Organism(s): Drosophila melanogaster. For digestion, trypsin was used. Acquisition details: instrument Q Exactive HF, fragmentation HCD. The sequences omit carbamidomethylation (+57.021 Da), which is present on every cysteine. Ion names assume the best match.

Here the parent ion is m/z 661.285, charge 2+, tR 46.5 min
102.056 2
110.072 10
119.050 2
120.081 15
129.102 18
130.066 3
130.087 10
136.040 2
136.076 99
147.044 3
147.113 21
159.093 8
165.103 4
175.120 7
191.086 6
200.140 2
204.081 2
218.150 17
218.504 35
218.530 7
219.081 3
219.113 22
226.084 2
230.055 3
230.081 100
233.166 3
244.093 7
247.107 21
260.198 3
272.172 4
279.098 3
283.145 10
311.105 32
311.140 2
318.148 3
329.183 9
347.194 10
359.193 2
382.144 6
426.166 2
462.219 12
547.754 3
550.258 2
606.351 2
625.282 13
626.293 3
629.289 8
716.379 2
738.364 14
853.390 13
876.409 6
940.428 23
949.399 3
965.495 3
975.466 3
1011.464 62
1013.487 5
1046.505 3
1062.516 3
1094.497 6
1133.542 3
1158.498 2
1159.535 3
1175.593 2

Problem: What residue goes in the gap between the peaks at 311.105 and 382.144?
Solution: For a gap of 71.039, the match is alanine (A), with residue mass 71.037.

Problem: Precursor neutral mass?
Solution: 1320.555 Da [(m/z − 1.00728) × 2].

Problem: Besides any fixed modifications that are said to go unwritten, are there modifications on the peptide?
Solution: Yep: oxidation on M2.

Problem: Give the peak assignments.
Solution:
147.113: y1
218.150: y2
347.194: y3
462.219: y4
625.282: y5
738.364: y6
853.390: y7
940.428: y8
1011.464: y9
1158.498: y10
311.105: b2
382.144: b3
129.102: y1-H2O
130.087: y1-NH3
200.140: y2-H2O
329.183: y3-H2O
1094.497: y10-CH4SO
247.107: b2-CH4SO
629.289: precursor-CH4SO^2
191.086: int M(ox)A-CO
219.081: int M(ox)A
279.098: int YD
102.056: imm(E)
136.076: imm(Y)

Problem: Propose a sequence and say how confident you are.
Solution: YM(ox)ASDLYDEAK
Estimated confidence: 99%

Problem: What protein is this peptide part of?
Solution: MICOS complex subunit (Mic26-27, Q9VEY5), residues 208 to 218.

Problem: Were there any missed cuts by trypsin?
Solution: No missed cleavages.